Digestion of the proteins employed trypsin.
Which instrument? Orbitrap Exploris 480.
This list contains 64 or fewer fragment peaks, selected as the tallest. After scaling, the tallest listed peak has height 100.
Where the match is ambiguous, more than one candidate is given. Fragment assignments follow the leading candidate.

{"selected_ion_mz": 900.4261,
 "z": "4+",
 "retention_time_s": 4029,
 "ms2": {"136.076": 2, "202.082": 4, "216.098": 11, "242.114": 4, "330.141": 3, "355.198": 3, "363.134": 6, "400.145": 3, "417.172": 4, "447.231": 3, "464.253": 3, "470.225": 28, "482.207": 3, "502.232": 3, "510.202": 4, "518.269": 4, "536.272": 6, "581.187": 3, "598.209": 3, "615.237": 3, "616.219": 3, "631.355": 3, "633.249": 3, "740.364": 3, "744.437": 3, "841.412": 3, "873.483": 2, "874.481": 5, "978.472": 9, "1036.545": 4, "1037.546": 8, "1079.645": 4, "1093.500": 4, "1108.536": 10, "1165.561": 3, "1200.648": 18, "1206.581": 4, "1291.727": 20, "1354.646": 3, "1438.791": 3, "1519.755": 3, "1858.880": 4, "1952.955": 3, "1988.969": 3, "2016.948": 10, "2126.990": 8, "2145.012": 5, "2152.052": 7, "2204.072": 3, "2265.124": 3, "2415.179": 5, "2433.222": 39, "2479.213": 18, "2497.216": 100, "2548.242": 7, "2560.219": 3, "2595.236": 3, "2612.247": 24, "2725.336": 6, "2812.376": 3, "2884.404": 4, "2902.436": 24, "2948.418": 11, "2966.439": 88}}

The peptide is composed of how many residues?
Length: 33 residues.

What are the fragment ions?
2497.216 y22 | 2966.439 y27 | 2433.222 y22-CH4SO | 470.225 internal PGSLD | 2902.436 y27-CH4SO | 2612.247 y23 | 2479.213 y22-H2O | 216.098 b2 | 2948.418 y27-H2O | 1108.536 y19++ | 2016.948 y17 | 978.472 y8 | 2126.990 y18-H2O | 2548.242 y23-CH4SO | 2152.052 y19-CH4SO | 2725.336 y24 | 2145.012 y18 | 1206.581 y10 | 1093.500 y9 | 242.114 internal PGS | 417.172 b4 | 1858.880 y15 | 202.082 internal NS | 330.141 b3 | 464.253 y4 | 1952.955 y17-CH4SO | 615.237 b6-H2O | 841.412 y7 | 400.145 b4-NH3 | 1354.646 y24-NH3++ | 633.249 b6 | 355.198 internal PGSL | 2812.376 y25 | 740.364 y6 | 2595.236 y23-NH3 | 616.219 b6-NH3 | 2265.124 y20-CH4SO | 447.231 y4-NH3

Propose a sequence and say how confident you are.
TNNSSEPGSLDPALAQGTHESWILDHTFEGLM[+15.9949]K, firm

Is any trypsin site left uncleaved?
No, none.

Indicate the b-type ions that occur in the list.
b2, b3, b4 and b6.

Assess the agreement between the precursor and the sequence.
Calculated m/z: 900.4243; error: +2.0 ppm.

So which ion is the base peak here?
What appears at m/z 2497.216 is y22, namely the last 22 residues (PALAQGTHESWILDHTFEGLMK), charge 1+.